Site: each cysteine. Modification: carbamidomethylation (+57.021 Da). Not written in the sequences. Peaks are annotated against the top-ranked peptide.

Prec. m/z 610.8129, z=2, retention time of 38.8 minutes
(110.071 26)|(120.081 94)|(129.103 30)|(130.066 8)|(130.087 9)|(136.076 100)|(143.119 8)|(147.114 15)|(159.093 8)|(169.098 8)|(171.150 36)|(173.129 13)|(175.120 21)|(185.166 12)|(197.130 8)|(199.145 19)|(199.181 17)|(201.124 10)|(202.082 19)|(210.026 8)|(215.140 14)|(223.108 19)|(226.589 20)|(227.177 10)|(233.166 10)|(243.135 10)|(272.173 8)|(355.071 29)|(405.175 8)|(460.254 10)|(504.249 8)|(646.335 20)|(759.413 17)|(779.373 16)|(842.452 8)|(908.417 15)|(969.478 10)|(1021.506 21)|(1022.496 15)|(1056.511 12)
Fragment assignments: 159.093 [immonium W], 175.120 [y1+], 202.082 [b2+], 272.173 [y2+], 460.254 [y4+], 646.335 [y5+], 759.413 [y6+], 842.452 [y7-CH4SO+]
Candidate: SNLM[Oxidation]LWTSPR [probable, 90%]
Modifications: oxidation on M4
Intensity explained: 15%
Backbone bonds with an ion: 6 of 9
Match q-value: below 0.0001
Order taken from the database: S1-N2, L3-M4, T7-S8

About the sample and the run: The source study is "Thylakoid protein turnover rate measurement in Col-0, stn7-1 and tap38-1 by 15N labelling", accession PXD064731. Sampled organism(s): Arabidopsis thaliana. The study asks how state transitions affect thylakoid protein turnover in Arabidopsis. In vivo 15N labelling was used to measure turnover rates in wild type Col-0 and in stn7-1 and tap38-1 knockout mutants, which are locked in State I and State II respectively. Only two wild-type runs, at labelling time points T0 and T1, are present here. Recorded for this sample: strain: Col-0; genotype: wild type; treatment: 15N metabolic labelling. Proteins were digested with trypsin. Instrument: Orbitrap Exploris 240 (fragmentation by HCD).